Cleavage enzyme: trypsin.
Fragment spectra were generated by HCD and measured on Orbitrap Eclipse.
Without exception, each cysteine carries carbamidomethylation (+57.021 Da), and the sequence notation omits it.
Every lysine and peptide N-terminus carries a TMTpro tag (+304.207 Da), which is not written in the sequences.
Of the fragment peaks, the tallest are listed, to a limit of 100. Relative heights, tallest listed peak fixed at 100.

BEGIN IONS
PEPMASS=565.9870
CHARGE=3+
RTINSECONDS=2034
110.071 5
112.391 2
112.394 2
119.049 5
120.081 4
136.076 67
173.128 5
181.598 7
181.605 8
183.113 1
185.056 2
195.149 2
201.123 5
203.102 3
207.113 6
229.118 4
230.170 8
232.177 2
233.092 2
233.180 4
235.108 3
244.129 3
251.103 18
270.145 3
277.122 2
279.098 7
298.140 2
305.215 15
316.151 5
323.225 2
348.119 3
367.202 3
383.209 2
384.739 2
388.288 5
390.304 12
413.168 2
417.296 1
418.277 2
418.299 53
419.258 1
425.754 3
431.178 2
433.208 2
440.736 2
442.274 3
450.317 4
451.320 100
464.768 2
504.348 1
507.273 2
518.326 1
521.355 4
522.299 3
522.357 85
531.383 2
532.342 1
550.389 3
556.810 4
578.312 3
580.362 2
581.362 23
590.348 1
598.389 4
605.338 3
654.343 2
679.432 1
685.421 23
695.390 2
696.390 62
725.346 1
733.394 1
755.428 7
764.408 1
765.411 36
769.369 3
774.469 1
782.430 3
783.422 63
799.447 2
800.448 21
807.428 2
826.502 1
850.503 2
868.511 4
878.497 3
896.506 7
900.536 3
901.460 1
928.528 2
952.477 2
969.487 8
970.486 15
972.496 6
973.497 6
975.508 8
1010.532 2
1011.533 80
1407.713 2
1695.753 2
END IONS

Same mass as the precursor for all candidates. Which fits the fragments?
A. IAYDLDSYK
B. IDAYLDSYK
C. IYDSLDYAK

Candidate C.

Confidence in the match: almost certain, 99%
Marked peaks:
451.320  y1
522.357  y2
685.421  y3
800.448  y4
418.299  b1
581.362  b2
696.390  b3
783.422  b4
896.506  b5
1011.533  b6
504.348  y2-H2O
782.430  y4-H2O
765.411  b4-H2O
878.497  b5-H2O
390.304  a1
755.428  a4
868.511  a5
173.128  SL-CO internal
183.113  SL-H2O internal
201.123  SL internal
207.113  YA-CO internal
229.118  LD internal
235.108  YA internal
251.103  YD-CO internal
279.098  YD internal
298.140  DSL-H2O internal
316.151  DSL internal
431.178  DSLD internal
136.076  imm(Y)
305.215  whole tag